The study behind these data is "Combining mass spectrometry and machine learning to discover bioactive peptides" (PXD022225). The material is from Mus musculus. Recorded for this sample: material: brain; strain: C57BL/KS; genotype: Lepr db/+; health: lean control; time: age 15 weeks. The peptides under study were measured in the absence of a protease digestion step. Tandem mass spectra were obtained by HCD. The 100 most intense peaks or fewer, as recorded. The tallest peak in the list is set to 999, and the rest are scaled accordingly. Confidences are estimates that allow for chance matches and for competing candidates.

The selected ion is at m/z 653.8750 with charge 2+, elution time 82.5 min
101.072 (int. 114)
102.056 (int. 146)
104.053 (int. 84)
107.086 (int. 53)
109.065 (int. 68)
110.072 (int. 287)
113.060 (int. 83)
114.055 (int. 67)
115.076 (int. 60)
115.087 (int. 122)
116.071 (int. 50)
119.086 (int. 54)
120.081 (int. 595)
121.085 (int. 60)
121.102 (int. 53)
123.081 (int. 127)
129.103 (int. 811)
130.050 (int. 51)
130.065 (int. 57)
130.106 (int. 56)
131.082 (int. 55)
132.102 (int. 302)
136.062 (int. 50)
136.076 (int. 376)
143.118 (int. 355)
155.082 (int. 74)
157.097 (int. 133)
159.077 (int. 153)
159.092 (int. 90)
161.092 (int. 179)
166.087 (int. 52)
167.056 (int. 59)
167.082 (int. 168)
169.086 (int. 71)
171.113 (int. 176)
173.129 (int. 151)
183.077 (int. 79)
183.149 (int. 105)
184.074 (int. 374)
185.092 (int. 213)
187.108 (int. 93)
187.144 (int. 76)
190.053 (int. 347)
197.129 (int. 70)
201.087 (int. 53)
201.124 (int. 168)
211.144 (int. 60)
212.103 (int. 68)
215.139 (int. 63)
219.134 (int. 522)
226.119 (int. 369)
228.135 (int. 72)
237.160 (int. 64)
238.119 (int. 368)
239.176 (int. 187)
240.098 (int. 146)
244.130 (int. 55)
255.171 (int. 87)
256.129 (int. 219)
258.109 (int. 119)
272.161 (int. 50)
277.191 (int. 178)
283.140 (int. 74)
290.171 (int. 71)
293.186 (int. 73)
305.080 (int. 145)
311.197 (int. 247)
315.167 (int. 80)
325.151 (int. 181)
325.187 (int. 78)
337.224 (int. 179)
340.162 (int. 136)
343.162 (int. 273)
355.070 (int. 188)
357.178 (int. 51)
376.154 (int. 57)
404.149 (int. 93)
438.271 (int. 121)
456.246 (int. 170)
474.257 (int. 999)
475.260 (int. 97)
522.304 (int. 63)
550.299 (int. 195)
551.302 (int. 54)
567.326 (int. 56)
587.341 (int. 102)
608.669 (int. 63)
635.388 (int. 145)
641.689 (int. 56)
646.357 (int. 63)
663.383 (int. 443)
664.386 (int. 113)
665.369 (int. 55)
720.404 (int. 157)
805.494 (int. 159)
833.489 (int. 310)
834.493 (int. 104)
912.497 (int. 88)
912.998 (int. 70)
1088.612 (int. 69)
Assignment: GLPQGGPLLPSASL
Confidence: 90%
Monoisotopic mass: 1305.7293 Da
Share of listed intensity explained: 35%
Backbone bonds with an ion: 6 of 13
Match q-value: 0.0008
Precursor neutral mass: 1305.735 Da
Stretches of unproven order: G1-L2, P3-L8, P10-S11
Annotated peaks: 101.07 imm Q, 132.10 y1, 143.12 a2, 171.11 b2, 201.12 y2-H2O, 212.10 internal-GGP, 219.13 y2, 238.12 internal-PSA-H2O, 256.13 internal-PSA, 272.16 y3-H2O, 283.14 internal-PQG, 290.17 y3, 325.19 internal-GGPL, 340.16 internal-PQGG, 343.16 internal-PSAS, 456.25 y5-H2O, 474.26 y5, 475.26 y5 iso1, 550.30 internal-PQGGPL, 551.30 internal-PQGGPL iso1, 587.34 y6, 720.40 b8, 805.49 a9, 833.49 b9, 834.49 b9 iso1, 1088.61 b12